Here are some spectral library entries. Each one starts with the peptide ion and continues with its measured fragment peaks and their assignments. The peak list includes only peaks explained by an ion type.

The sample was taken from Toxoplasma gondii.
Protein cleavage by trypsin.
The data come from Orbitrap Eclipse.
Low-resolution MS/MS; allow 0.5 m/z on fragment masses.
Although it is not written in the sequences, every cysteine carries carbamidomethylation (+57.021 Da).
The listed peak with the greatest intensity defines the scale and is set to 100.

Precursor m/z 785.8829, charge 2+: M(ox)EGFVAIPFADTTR
175.09, 9 "y1"; 249.13, 8 "a2"; 259.05, 6 "b2-H2O"; 277.11, 19 "b2"; 334.18, 21 "b3"; 377.21, 6 "y3"; 453.23, 14 "a4"; 481.21, 17 "b4"
552.34, 11 "a5"; 563.37, 5 "y5"; 580.30, 5 "b5"; 651.41, 9 "b6"; 710.42, 7 "y6"; 764.51, 6 "b7"; 807.52, 100 "y7"; 808.54, 28 "y7 isotope"
920.54, 20 "y8"; 921.63, 11 "y8 isotope"; 991.65, 44 "y9"; 992.59, 24 "y9 isotope"; 1090.71, 34 "y10"; 1091.76, 14 "y10 isotope"; 1237.82, 7 "y11"; 1238.79, 5 "y11 isotope"
1294.80, 13 "y12"; 1295.88, 7 "y12 isotope"
Estimated probability: 99%

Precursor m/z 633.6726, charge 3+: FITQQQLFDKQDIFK
120.07, 70 "imm. F"; 129.08, 9 "y1-H2O"; 147.12, 10 "y1"; 233.22, 73 "a2"; 261.23, 18 "b2"; 294.21, 18 "y2"; 407.33, 6 "y3"; 521.03, 7 "y8^2+"
522.28, 5 "y4"; 577.52, 4 "y9^2+"; 627.98, 9 "prec-H2O^3+"; 650.42, 6 "y5"; 705.64, 14 "y11^2+"; 769.85, 14 "y12^2+"; 778.55, 12 "y6"; 779.54, 5 "y6 isotope"
820.25, 100 "y13^2+"; 876.87, 14 "y14^2+ or b14^2+"; 893.62, 11 "y7"; 894.57, 6 "y7 isotope"; 1040.62, 17 "y8"; 1041.62, 10 "y8 isotope"; 1153.74, 10 "y9"; 1154.76, 8 "y9 isotope"
1232.73, 5 "b10-NH3"; 1281.82, 6 "y10"; 1282.87, 5 "y10 isotope"; 1409.88, 4 "y11"
Estimated probability: 99%

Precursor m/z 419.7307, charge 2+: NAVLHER
72.08, 36 "imm. V"; 86.11, 20 "imm. L/I"; 110.11, 41 "imm. H"; 158.08, 59 "a2"; 175.21, 38 "y1"; 186.08, 49 "b2"; 277.75, 23 "y4^2+"; 285.18, 22 "b3"
304.15, 18 "y2"; 318.16, 7 "y5-H2O^2+"; 380.39, 7 "b4-H2O"; 410.88, 9 "prec-H2O^2+"; 424.32, 8 "y3-NH3"; 441.25, 59 "y3"; 442.19, 13 "y3 isotope"; 554.30, 100 "y4"
555.29, 34 "y4 isotope"; 653.45, 68 "y5"; 654.45, 23 "y5 isotope"; 724.41, 16 "y6"
Estimated probability: 99%

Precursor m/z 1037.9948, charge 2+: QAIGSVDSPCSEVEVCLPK
147.15, 11 "y1"; 172.19, 31 "a2"; 182.15, 18 "b2-H2O"; 200.13, 55 "b2"; 226.18, 20 "y2-H2O"; 244.21, 86 "y2"; 295.26, 12 "b3-H2O"; 296.22, 34 "b3-NH3"
313.23, 52 "b3"; 353.23, 30 "b4-NH3"; 357.34, 21 "y3"; 439.32, 13 "b5-H2O"; 440.27, 17 "b5-NH3"; 457.28, 13 "b5"; 517.36, 49 "y4"; 518.37, 17 "y4 isotope"
538.37, 14 "b6-H2O"; 616.46, 34 "y5"; 617.45, 16 "y5 isotope"; 653.42, 19 "b7-H2O"; 659.60, 39 "y11^2+"; 740.51, 14 "b8-H2O"; 741.47, 14 "b8-NH3"; 745.49, 35 "y6"
746.51, 13 "y6 isotope"; 844.54, 26 "y7"; 845.53, 15 "y7 isotope"; 973.68, 19 "y8"; 1029.37, 67 "prec-H2O^2+"; 1060.70, 23 "y9"; 1074.62, 15 "a11"; 1220.70, 13 "y10"
1317.77, 100 "y11"; 1318.77, 82 "y11 isotope"; 1404.87, 48 "y12"; 1405.85, 40 "y12 isotope"; 1519.84, 57 "y13"; 1520.83, 52 "y13 isotope"; 1618.90, 18 "y14"; 1619.91, 13 "y14 isotope"
1763.01, 24 "y16"; 1763.98, 28 "y16 isotope"
Estimated probability: 99%